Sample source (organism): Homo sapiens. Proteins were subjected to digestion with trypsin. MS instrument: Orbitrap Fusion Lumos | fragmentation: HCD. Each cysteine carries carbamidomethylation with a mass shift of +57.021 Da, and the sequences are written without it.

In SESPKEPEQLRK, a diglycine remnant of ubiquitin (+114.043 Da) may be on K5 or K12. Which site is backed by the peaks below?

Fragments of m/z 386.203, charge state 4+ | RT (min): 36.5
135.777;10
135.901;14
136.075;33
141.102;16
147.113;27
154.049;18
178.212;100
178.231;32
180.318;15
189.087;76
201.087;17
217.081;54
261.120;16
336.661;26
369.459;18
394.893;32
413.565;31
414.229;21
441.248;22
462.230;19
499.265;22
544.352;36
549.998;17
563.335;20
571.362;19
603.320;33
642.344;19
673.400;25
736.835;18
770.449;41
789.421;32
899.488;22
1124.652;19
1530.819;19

The modified residue is K5: SESPK[GG]EPEQLRK. Judged by y1+ at 147.113, y4+ at 544.352 and y6+ at 770.449, the fit is to K5 and not to K12.

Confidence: 99%
Explained peaks:
* 189.087 = a2+
* 217.081 = b2+
* 770.449 = y6+
* 544.352 = y4+
* 413.565 = y9+++
* 147.113 = y1+
* 673.400 = y5+
* 441.248 = y7-H2O++
* 899.488 = y7+